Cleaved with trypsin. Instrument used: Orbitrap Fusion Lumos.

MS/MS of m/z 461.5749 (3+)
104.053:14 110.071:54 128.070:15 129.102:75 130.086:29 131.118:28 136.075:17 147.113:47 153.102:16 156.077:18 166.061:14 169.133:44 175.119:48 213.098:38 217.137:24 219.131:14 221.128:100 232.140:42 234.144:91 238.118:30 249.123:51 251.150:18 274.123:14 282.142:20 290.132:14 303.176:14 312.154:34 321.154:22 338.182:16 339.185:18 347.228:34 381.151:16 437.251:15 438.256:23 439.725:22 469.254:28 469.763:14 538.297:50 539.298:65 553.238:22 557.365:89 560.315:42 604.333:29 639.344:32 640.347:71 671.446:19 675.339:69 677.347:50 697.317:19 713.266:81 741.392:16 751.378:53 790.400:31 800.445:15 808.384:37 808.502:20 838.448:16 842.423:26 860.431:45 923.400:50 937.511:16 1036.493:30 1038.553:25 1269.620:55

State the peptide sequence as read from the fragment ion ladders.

Precursor m/z = 461.5749, charge = 3+, neutral mass = 1381.703 Da.

y series read C-terminus first; origin at water plus a proton (19.018):
y1 147.113: +128.095 = K
y2 234.144: +87.031 = S
y3 347.228: +113.084 = L/I
y5 557.365: +210.137 = a gap that could be L/I + P
y7 800.445: +243.080 = a gap that could be D + Q, or E + N
y8 937.511: +137.066 = H
y9 1038.553: +101.042 = T
y11 1269.620: +231.067 = a gap that could be A + C(+57.02)
Difference between MH+ and the last y ion: 113.09 = L/I

The b ions, taken from the N-terminus, build up from a proton (1.007):
b2 274.123: +273.116 = a gap that could be C(+57.02) + L/I, or S + W
b? 923.400: +649.277 = an unresolved gap
b? 1036.493: +113.093 = L/I
Mass difference, last b ion to MH+ minus H2O: 328.21 = an unresolved gap

The complement of y 1269.620 lies 160.03 from b 274.123: C(+57.02)
The complement of y 1038.553 lies 71.04 from b 274.123: A
The complement of y 557.365 lies 97.05 from b 923.400: P

Putting the steps together: LC[+57.0215]ATH[gap 243.080]PLLSK. This is not a full sequence. L = Leu or Ile.

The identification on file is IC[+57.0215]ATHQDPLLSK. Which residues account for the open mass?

243.080 = QD (calculated 243.086)
Whole peptide: calculated 1381.702 Da, measured 1381.703.

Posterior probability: 0.99
Identified fragments:
- y1, 147.11
- y2, 234.14
- y3, 347.23
- y5, 557.37
- y7, 800.45
- y8, 937.51
- y8++, 469.25
- y9, 1038.55
- y11, 1269.62
- b2, 274.12
- b8, 923.40
- b9, 1036.49
- y1-H2O, 129.10
- y1-NH3, 130.09
- HQD internal, 381.15
- imm(H), 110.07